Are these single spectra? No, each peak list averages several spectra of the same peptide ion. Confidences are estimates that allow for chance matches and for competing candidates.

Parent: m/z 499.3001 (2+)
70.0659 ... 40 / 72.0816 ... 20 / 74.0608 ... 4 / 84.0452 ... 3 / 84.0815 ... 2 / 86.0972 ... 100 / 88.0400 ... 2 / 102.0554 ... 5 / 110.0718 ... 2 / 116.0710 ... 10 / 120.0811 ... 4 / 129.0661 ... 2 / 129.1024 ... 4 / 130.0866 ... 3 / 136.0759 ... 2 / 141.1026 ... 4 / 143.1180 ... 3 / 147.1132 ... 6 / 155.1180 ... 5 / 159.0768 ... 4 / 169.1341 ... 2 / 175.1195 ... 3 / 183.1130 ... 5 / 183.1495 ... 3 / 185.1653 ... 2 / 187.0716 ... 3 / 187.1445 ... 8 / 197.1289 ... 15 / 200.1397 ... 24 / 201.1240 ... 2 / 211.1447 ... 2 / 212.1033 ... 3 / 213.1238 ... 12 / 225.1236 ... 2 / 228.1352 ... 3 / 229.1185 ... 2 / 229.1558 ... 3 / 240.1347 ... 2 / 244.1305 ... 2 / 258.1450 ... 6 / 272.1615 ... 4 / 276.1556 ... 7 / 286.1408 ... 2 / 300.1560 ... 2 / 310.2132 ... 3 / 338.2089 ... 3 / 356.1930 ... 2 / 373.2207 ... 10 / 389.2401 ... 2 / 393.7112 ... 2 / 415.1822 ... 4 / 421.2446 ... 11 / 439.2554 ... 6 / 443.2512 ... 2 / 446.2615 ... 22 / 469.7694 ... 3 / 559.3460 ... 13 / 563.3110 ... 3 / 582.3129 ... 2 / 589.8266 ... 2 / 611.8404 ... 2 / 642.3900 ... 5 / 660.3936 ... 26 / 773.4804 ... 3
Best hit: Q[Gln->pyro-Glu]IITLGLEK
Match probability: 0.99
Mods: cyclisation to pyroglutamate on Q1 | Order taken from the database: Q1-I2
Interpreted peaks: 86.0972 = immonium L/I; 660.3936 = y6; 446.2615 = y4; 197.1289 = a2; 559.3460 = y5; 421.2446 = b4-H2O; 276.1556 = y2; 258.1450 = y2-H2O; 147.1132 = y1; 439.2554 = b4; 102.0554 = immonium E; 129.1024 = y1-H2O; 74.0608 = immonium T; 272.1615 = TLG internal; 84.0452 = a1; 338.2089 = b3; 773.4804 = y7; 310.2132 = a3; 130.0866 = y1-NH3; 84.0815 = immonium K-NH3; 225.1236 = b2; 300.1560 = GLE internal; 389.2401 = y3

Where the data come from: Species sampled: Escherichia coli. Fragmentation was carried out by HCD.